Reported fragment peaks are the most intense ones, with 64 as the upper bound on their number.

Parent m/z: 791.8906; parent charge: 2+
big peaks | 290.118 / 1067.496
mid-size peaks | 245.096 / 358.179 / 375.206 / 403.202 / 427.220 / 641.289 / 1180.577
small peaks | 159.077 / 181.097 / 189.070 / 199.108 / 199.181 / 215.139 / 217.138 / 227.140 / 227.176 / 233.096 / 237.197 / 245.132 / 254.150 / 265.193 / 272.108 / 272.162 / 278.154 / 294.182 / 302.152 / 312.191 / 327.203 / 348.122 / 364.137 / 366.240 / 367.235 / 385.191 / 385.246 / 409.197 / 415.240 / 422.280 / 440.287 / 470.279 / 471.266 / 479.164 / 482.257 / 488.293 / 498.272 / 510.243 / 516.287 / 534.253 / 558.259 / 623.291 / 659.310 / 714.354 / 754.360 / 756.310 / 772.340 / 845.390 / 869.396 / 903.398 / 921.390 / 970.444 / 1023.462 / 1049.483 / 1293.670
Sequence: TGMLLPTLDMTMMK - confident, 99%
Modified residues: none
Elemental formula: C67H119N15O20S4
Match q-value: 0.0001
Neutral mass: 1581.767 Da
Residues whose order the peaks leave open: T1-G2, M13-K14
Peaks accounted for: 278.154 y2, 409.197 y3, 510.243 y4, 641.289 y5, 756.310 y6, 869.396 y7, 970.444 y8, 1067.496 y9, 534.253 y9^2, 1180.577 y10, 1293.670 y11, 159.077 b2, 290.118 b3, 403.202 b4, 516.287 b5, 1049.483 y9-18, 272.108 b3-18, 385.191 b4-18, 498.272 b5-18, 375.206 a4, 488.293 a5, 181.097 int PT-18, 189.070 int GM, 199.108 int PT, 199.181 int LL-28, 215.139 int TL, 217.138 int ML-28, 227.176 int LL, 233.096 int MT, 245.132 int ML, 294.182 int LPT-18, 302.152 int GML, 312.191 int LPT, 348.122 int DMT, 364.137 int MTM, 415.240 int GMLL, 427.220 int PTLD, 479.164 int DMTM, 558.259 int PTLDM, 659.310 int PTLDMT

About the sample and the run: The sample is from Bombyx mori. The sample: material: whole animal; time: pupa, day 3 post-pupation; stage: pupa. Protease used: trypsin. The fragmentation method was HCD, and the measurements were made on Orbitrap Exploris 480.